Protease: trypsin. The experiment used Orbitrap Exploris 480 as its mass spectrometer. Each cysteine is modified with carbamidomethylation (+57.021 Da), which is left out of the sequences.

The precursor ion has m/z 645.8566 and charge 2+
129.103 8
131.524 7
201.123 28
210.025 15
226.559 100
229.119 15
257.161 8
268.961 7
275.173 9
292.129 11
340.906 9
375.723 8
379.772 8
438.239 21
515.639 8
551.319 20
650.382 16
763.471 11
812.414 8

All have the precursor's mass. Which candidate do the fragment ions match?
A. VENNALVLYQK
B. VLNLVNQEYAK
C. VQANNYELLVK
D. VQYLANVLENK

Option: A; peptide: VENNALVLYQK.

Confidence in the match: confident, 99%
What each peak is: 129.103 y1-H2O, 201.123 a2, 229.119 b2, 257.161 y2-H2O, 275.173 y2, 438.239 y3, 551.319 y4, 650.382 y5, 763.471 y6